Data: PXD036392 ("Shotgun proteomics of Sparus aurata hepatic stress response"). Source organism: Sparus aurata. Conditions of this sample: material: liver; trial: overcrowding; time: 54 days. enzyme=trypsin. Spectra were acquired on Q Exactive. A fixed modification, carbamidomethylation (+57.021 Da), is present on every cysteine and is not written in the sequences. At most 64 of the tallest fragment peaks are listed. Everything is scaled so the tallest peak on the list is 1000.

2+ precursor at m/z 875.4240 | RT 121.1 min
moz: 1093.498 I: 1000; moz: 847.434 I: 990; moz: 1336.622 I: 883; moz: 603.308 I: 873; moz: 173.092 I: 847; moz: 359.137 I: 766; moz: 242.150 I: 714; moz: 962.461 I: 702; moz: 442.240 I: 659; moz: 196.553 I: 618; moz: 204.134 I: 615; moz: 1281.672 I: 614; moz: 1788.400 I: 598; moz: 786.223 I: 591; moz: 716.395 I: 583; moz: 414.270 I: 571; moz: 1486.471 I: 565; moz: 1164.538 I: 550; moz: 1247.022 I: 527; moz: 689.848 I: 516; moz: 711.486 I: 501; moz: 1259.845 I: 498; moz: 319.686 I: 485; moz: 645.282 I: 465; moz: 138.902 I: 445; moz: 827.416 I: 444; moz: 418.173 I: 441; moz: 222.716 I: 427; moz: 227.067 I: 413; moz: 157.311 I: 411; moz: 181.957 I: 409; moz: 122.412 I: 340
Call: TAIQTAAMDMLGGDGIGK (prob. 90%)
Mods: none; Calculated mass: 1748.8437 Da; Mass error: -5.9 ppm; Matched intensity: 37%; Backbone bonds with an ion: 9 of 17; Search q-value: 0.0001; Neutral mass: 1748.833 Da
What each peak is: 204.134: y2; 603.308: y7; 716.395: y8; 847.434: y9; 962.461: y10; 1093.498: y11; 1164.538: y12; 1336.622: y14; 173.092: b2